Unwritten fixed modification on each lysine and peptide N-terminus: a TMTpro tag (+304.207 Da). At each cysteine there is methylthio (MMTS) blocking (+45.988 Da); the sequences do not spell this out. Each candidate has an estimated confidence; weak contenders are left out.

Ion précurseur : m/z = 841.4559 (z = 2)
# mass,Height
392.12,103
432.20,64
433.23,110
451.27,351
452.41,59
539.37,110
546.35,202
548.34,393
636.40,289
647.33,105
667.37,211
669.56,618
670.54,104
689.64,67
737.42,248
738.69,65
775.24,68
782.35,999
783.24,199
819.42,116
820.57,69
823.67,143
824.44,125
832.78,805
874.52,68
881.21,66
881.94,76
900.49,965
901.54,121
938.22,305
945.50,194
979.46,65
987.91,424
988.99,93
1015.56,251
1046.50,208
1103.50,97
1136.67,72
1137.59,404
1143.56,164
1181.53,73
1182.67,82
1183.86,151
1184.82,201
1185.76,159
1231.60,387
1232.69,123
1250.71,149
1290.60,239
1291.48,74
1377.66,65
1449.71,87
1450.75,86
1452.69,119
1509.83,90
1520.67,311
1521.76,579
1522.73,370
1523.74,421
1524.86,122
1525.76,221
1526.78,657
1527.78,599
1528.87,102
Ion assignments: y1 +K = 451.27; y3 +GQ = 636.40; y4 +T = 737.42; y5 +Y = 900.49; y6 +D = 1015.56; y7 +Q = 1143.56; y8 +F = 1290.60; b1 +S = 392.12; b2 +F = 539.37; b3 +Q = 667.37; b4 +D = 782.35; b5 +Y = 945.50; b6 +T = 1046.50; b7 +G = 1103.50; b8 +Q = 1231.60; y1-H2O = 433.23; p-H2O 2+ = 832.78; y1 isotope = 452.41; b4 isotope = 783.24; y5 isotope = 901.54; b8 isotope = 1232.69; y8 isotope = 1291.48
Peptide call: SFQDYTGQK (almost certain, 99%)
PTMs: only the fixed ones
Formula: C63[13C]14H118N14[15N]4O23
Backbone bonds with an ion: 8 of 8
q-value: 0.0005
Source protein: Zinc finger CCHC domain-containing protein 17 (ZCCHC17, Q9NP64)
Taxon: Homo sapiens
Order taken from the database: none

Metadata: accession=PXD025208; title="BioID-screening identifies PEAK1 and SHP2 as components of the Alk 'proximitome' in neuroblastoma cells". Biological source: Homo sapiens. Digestion enzyme: trypsin. Fragmentation: CID; instrument: Orbitrap Fusion Lumos. Expect fragment mass errors of up to 0.5 m/z.